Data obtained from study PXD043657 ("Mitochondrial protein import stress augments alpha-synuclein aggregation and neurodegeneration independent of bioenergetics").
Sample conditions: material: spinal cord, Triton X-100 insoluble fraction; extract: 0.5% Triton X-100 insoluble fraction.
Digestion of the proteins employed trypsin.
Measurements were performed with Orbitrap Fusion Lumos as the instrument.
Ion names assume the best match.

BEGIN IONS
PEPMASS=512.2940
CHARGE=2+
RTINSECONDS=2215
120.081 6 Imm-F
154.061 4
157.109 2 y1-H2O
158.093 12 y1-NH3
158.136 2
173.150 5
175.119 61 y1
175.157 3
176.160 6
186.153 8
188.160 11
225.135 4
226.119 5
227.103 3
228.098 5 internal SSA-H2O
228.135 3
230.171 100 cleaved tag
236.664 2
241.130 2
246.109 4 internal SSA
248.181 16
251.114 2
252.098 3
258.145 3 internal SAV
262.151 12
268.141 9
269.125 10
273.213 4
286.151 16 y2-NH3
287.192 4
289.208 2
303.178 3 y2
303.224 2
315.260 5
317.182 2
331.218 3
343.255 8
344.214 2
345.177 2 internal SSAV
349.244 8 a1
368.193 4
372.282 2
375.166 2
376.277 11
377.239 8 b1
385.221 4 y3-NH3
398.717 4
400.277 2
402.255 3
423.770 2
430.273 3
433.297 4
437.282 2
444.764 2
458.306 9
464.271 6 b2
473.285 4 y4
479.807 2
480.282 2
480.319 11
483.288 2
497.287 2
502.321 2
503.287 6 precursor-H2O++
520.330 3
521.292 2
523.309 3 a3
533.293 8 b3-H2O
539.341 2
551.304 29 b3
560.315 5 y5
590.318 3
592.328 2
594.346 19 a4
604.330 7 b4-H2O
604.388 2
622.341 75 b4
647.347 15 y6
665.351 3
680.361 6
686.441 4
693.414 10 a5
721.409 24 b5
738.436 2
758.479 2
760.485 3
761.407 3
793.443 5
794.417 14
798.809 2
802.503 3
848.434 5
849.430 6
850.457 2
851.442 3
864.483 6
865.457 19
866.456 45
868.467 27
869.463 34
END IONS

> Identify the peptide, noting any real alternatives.
  [TMT6plex]-FSSAVQR, probability 99%

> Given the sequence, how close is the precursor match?
The expected m/z is 512.2929, making the error +2.2 ppm.